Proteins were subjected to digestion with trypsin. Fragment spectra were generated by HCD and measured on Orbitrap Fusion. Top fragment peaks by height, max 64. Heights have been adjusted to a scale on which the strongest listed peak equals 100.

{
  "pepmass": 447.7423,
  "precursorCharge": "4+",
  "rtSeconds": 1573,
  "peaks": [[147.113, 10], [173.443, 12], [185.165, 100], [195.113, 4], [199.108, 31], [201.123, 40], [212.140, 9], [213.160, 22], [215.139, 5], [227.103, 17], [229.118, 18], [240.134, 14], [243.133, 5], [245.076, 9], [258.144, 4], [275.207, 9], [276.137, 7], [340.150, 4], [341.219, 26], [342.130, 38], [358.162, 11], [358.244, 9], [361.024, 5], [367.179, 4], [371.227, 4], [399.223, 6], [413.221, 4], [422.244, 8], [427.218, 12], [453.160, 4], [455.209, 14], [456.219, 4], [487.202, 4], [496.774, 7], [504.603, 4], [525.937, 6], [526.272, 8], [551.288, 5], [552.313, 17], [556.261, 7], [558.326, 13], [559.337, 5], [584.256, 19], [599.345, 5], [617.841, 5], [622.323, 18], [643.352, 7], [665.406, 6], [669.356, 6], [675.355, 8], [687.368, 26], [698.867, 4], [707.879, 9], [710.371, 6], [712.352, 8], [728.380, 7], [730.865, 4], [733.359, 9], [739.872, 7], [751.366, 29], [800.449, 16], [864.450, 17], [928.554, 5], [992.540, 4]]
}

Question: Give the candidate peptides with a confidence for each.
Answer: LVPEDLEKIEAEM(ox)KK - secure, 99%

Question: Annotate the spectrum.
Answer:
- y1, 147.113
- a2, 185.165
- b2, 213.160
- y2, 275.207
- internal EDL-H2O, 340.150
- internal PED, 342.130
- internal EDL, 358.162
- y3-CH4SO, 358.244
- y6-H2O++, 367.179
- internal LEK, 371.227
- y3, 422.244
- internal EDLE, 487.202
- y8++, 496.774
- y13+++, 525.937
- y13+++ 13C, 526.272
- y4, 551.288
- y5-CH4SO, 558.326
- internal PEDLE, 584.256
- y10++, 617.841
- y5, 622.323
- y11-CH4SO++, 643.352
- y11++, 675.355
- y6-CH4SO, 687.368
- y12-CH4SO++, 707.879
- internal PEDLEK, 712.352
- y12-H2O++, 730.865
- y6-H2O, 733.359
- y12++, 739.872
- y6, 751.366
- y7-CH4SO, 800.449
- y7, 864.450
- y8, 992.540